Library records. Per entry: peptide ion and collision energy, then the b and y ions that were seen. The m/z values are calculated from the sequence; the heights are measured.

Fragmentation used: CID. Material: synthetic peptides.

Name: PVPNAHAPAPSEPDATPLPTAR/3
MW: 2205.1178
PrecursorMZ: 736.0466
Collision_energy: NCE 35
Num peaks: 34
327.700 2 y6++
378.224 1 y7++
428.227 1 b9++
444.257 7 y4+
519.783 21 y10++
520.270 14 b11++
557.341 1 y5+
584.791 11 b12++
616.320 5 b6+
633.317 2 b13++
654.393 54 y6+
676.346 21 y13++
687.357 9 b7+
690.831 8 b14++
711.865 2 y14++
726.349 9 b15++
755.441 12 y7+
760.391 13 y15++
776.873 25 b16++
795.910 9 y16++
825.400 1 b17++
826.478 9 y8+
855.447 13 b9+
864.439 2 y17++
881.942 5 b18++
899.958 2 y18++
930.468 1 b19++
941.505 4 y9+
956.979 1 y19++
1005.506 100 y20++
1038.558 27 y10+
1039.532 16 b11+
1055.040 1 y21++
1168.575 20 b12+

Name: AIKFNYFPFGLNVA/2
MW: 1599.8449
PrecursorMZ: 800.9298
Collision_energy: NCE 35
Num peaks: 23
303.166 2 y3+
313.223 1 b3+
460.292 3 b4+
473.272 2 y5+
574.335 6 b5+
620.340 2 y6+
649.850 1 b11++
706.872 9 b12++
708.869 7 y12++
717.393 100 y7+
737.398 35 b6+
756.406 63 b13++
864.461 46 y8+
884.466 77 b7+
981.519 2 b8+
1027.525 6 y9+
1128.588 9 b9+
1141.568 3 y10+
1185.609 2 b10+
1288.636 11 y11+
1298.693 10 b11+
1412.736 3 b12+
1416.731 3 y12+

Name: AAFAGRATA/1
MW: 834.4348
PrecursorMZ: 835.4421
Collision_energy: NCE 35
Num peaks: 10
290.150 10 b3+
361.187 12 b4+
418.241 10 y4+
475.262 6 y5+
546.299 17 y6+
574.310 66 b6+
645.347 17 b7+
693.368 10 y7+
746.394 44 b8+
764.405 100 y8+

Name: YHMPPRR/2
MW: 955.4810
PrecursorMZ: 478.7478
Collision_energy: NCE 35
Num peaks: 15
175.119 40 y1+
263.166 5 y4++
301.130 100 b2+
328.687 23 y5++
331.220 3 y2+
391.692 3 b6++
397.216 40 y6++
428.273 16 y3+
432.170 100 b3+
525.326 85 y4+
529.223 16 b4+
626.276 3 b5+
656.366 61 y5+
782.377 26 b6+
793.425 3 y6+

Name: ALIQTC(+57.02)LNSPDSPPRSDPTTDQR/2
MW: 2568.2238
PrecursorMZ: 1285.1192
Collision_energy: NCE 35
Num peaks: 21
678.829 3 y12++
687.349 4 b6+
717.353 100 y6+
800.433 3 b7+
832.380 1 y7+
869.433 2 b16++
914.476 3 b8+
919.412 2 y8+
941.948 2 y17++
1001.508 9 b9+
1072.487 1 y19++
1172.565 3 y10+
1198.063 7 b22++
1213.588 17 b11+
1249.601 2 y22++
1269.618 6 y11+
1356.650 69 y12+
1568.730 1 y14+
1650.827 2 b15+
1737.859 1 b16+
1852.886 88 b17+

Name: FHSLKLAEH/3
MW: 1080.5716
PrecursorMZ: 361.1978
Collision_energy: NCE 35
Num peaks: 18
143.063 8 y2++
156.077 49 y1+
235.124 44 y4++
285.119 68 y2+
299.171 29 y5++
307.176 8 b5++
355.713 22 y6++
356.156 6 y3+
372.167 10 b3+
399.229 97 y7++
463.758 19 b8++
467.759 100 y8++
469.241 60 y4+
485.251 14 b4+
597.336 9 y5+
613.346 12 b5+
710.420 3 y6+
797.452 3 y7+

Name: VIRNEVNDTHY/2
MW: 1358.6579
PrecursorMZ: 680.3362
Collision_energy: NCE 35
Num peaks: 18
319.140 20 y2+
369.261 3 b3+
420.188 35 y3+
470.746 1 b8++
483.304 2 b4+
521.270 6 b9++
535.215 5 y4+
574.260 3 y9++
589.799 76 b10++
612.346 12 b5+
630.802 4 y10++
649.258 17 y5+
711.415 13 b6+
748.326 6 y6+
825.458 9 b7+
940.485 100 b8+
991.412 4 y8+
1041.532 61 b9+

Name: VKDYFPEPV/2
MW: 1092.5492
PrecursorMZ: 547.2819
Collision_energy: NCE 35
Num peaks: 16
215.139 55 y2+
228.171 4 b2+
343.198 1 b3+
344.182 2 y3+
440.216 2 b7++
441.234 74 y4+
488.742 17 b8++
497.748 6 y8++
506.261 24 b4+
588.303 26 y5+
653.329 99 b5+
750.382 8 b6+
751.366 4 y6+
866.393 10 y7+
879.425 100 b7+
994.488 3 y8+

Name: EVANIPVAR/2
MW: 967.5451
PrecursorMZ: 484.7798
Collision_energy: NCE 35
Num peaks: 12
175.119 2 y1+
229.118 4 b2+
246.156 5 y2+
300.155 1 b3+
345.224 4 y3+
370.724 4 y7++
414.198 2 b4+
442.277 100 y4+
527.282 10 b5+
555.361 11 y5+
669.404 6 y6+
740.441 14 y7+

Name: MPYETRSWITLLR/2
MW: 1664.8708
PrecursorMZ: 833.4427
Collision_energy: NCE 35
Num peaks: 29
392.164 14 b3+
401.287 10 y3+
433.197 7 b7++
444.769 7 y7++
502.335 21 y4+
521.206 17 b4+
522.819 7 y8++
526.237 21 b8++
573.343 100 y9++
582.779 7 b9++
615.419 31 y5+
622.254 7 b5+
633.303 21 b10++
637.864 17 y10++
689.845 21 b11++
719.396 38 y11++
746.387 17 b12++
767.922 31 y12++
778.355 41 b6+
801.498 90 y6+
865.387 7 b7+
888.530 69 y7+
1051.467 10 b8+
1145.679 3 y9+
1164.551 21 b9+
1265.598 21 b10+
1274.722 7 y10+
1378.682 24 b11+
1491.766 45 b12+

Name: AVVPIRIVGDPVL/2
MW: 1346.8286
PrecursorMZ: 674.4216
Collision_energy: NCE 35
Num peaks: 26
270.181 12 b3+
328.223 34 y3+
367.234 2 b4+
424.789 3 b8++
443.250 10 y4+
480.318 3 b5+
500.271 24 y5+
510.814 2 b10++
539.835 100 y10++
559.340 30 b11++
589.369 45 y11++
599.340 13 y6+
608.874 80 b12++
636.419 5 b6+
638.903 2 y12++
712.424 2 y7+
749.503 14 b7+
848.572 60 b8+
868.525 6 y8+
905.593 19 b9+
981.609 1 y9+
1020.620 68 b10+
1078.662 59 y10+
1117.673 2 b11+
1177.730 3 y11+
1216.741 1 b12+

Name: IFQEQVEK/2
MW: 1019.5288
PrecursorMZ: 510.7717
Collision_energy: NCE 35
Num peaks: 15
147.113 2 y1+
261.160 28 b2+
276.155 7 y2+
375.224 5 y3+
380.695 10 y6++
389.218 8 b3+
454.230 17 y7++
503.282 6 y4+
518.261 1 b4+
632.325 30 y5+
646.320 2 b5+
745.388 5 b6+
760.384 100 y6+
874.430 9 b7+
907.452 13 y7+

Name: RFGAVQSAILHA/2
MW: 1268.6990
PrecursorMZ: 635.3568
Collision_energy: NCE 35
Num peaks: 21
227.114 16 y2+
340.198 9 y3+
409.219 5 b8++
432.235 2 b4+
453.282 3 y4+
455.261 5 y9++
465.761 13 b9++
522.303 10 b10++
524.319 3 y5+
531.304 4 b5+
557.306 1 y11++
590.833 72 b11++
611.351 6 y6+
659.362 5 b6+
739.410 1 y7+
746.394 2 b7+
817.432 13 b8+
838.478 4 y8+
930.516 40 b9+
1043.600 100 b10+
1113.605 2 y11+

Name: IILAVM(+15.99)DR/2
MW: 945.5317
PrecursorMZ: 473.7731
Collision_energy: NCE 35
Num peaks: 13
227.175 31 b2+
290.146 2 y2+
340.259 10 b3+
360.689 16 y6++
411.297 9 b4+
417.231 2 y7++
437.181 8 y3+
510.365 4 b5+
536.250 19 y4+
607.287 26 y5+
657.400 1 b6+
720.371 100 y6+
833.455 2 y7+